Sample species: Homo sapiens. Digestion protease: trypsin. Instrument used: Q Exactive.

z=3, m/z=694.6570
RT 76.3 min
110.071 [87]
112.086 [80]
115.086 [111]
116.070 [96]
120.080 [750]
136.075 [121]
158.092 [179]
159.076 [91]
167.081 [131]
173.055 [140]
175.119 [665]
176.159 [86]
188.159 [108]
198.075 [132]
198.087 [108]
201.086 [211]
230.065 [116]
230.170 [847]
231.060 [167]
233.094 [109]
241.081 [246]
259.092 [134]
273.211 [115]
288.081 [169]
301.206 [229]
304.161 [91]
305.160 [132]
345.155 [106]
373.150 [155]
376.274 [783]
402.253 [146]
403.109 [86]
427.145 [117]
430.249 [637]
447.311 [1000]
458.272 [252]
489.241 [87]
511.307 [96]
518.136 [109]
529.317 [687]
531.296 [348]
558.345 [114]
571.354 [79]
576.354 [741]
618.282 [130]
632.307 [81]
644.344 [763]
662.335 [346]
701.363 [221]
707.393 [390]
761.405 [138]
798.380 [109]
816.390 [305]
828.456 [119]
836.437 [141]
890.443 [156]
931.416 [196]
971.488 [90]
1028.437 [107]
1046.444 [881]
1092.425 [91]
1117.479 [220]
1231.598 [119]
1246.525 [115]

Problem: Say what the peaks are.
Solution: 173.055 (internal-DG), 201.086 (internal-AE), 230.170 (whole tag), 231.060 (internal-DD), 241.081 (internal-EE-H2O), 259.092 (internal-EE), 273.211 (a1), 288.081 (internal-DGD), 301.206 (b1), 376.274 (y1), 402.253 (a2), 403.109 (internal-DGDD), 430.249 (b2), 447.311 (y2), 511.307 (b3-H2O), 529.317 (b3), 558.345 (y3-H2O), 576.354 (y3), 644.344 (b4), 701.363 (b5), 707.393 (y4), 798.380 (b6-H2O), 816.390 (b6), 836.437 (y5), 931.416 (b7), 1028.437 (b8-H2O), 1046.444 (b8), 1117.479 (b9), 1246.525 (b10)

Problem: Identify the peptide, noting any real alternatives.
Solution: [TMT6plex]-AEVDGDDDAEEMEAK[TMT6plex] 99%

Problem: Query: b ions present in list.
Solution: b1, b2, b3, b4, b5, b6, b7, b8, b9 and b10.